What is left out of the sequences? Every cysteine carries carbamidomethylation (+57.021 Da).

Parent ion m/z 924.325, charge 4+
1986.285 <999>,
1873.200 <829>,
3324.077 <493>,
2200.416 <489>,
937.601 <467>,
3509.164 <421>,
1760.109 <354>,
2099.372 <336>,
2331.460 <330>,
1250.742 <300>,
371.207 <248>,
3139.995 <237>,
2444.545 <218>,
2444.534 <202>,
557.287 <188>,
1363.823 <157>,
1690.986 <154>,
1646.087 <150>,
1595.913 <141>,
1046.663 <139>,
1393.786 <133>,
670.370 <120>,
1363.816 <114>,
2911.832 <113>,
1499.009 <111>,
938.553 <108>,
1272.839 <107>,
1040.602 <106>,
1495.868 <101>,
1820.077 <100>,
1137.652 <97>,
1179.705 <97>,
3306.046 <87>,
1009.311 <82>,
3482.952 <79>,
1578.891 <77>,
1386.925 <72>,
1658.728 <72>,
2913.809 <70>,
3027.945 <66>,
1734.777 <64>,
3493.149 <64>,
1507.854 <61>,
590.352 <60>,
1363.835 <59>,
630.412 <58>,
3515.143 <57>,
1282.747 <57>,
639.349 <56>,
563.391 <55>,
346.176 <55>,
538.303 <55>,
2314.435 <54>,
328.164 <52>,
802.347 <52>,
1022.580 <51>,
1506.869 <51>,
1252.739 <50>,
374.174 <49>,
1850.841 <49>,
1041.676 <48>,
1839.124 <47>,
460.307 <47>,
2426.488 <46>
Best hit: AIWWIIRTPILMTILINFLIFIRILGILLSK
Certainty: 99%
Modified residues: none
Formula: C184H301N41O36S
Monoisotopic mass: 3693.2704 Da
Precursor neutral mass: 3693.271 Da
Order not fixed by the main ion series: A1-W3, R7-T8, I22-L25, G26-I27, L28-K31
Explained peaks: y4 at 460.307, y6 at 630.412, y10++ at 563.391, y11 at 1272.839, y13 at 1499.009, y14 at 1646.087, y15 at 1760.109, y16 at 1873.200, y17 at 1986.285, y18 at 2099.372, y19 at 2200.416, y20 at 2331.460, y21 at 2444.545, y25 at 2911.832, y27+++ at 1046.663, y28 at 3324.077, b3 at 371.207, b4 at 557.287, b5 at 670.370, b8 at 1040.602, b9 at 1137.652, b10 at 1250.742, b11 at 1363.823, b13 at 1595.913, y18-NH3++ at 1041.676, y20-NH3 at 2314.435, y28-H2O at 3306.046, y29-NH3 at 3493.149, b13-NH3 at 1578.891, b14-H2O at 1690.986

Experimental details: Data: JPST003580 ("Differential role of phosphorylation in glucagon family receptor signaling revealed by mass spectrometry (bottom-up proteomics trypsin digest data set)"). The sample material stems from Homo sapiens. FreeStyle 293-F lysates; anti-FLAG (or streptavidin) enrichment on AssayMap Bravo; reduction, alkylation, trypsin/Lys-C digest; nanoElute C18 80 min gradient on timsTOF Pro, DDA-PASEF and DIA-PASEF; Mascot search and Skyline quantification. Sample details: strain: FreeStyle 293-F; material: cells; treatment: GIP (1-42); dose: 1 µM; time: 10 min. Proteolysis was carried out with trypsin.